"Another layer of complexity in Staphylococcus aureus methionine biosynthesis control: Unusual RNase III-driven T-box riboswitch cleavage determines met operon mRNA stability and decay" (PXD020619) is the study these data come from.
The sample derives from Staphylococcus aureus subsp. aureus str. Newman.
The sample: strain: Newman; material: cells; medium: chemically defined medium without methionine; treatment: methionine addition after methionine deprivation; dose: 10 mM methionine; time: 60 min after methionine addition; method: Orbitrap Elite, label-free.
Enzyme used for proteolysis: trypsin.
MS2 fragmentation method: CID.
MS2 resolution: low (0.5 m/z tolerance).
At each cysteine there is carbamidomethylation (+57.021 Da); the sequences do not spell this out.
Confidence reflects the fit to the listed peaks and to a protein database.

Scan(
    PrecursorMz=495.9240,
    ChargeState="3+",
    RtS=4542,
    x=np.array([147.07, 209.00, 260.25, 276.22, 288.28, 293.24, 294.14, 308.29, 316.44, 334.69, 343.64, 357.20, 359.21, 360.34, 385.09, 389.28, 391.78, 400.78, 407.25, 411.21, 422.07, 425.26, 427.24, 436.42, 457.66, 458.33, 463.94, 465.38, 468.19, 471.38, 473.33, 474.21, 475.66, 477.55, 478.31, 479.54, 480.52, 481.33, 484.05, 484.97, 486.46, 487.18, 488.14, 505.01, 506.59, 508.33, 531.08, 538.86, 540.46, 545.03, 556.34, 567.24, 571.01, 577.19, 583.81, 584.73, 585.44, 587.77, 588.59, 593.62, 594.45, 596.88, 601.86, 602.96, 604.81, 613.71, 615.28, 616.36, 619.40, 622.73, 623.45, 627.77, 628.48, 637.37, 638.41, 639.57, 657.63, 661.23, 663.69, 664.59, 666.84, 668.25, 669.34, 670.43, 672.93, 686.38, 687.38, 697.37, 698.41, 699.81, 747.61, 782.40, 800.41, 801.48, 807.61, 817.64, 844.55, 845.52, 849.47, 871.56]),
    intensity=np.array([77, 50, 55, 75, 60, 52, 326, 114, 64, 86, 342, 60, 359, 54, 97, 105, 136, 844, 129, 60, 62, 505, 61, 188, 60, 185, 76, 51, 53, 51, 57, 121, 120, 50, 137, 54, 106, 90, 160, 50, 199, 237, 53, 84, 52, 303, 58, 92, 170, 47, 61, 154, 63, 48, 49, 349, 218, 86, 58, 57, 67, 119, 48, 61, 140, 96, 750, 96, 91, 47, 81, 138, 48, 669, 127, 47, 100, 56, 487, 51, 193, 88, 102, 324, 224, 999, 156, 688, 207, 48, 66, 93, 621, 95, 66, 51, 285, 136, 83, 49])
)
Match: RITDEAYETFLK
ID confidence: 0.99
Elemental formula: C67H104N16O22; Calculated monoisotopic mass: 1484.7511 Da; Precursor error: -0.6 ppm; Matched intensity: 47%; Backbone bonds with an ion: 7 of 11; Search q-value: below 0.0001; Taxon: Staphylococcus aureus
Matched peaks: 147.07 y1; 260.25 y2; 308.29 b5 2+; 334.69 b6-H2O 2+; 343.64 b6 2+; 389.28 y3-H2O; 400.78 y6 2+; 407.25 y3; 425.26 b7 2+; 436.42 y7 2+; 458.33 a4; 508.33 y4; 540.46 b9 2+; 604.81 b10-H2O 2+; 613.71 b10 2+; 615.28 b5; 616.36 b5 iso1; 619.40 y5-H2O; 637.37 y5; 638.41 y5 iso1; 670.43 b11 2+; 686.38 b6; 687.38 b6 iso1; 800.41 y6; 801.48 y6 iso1; 849.47 b7; 871.56 y7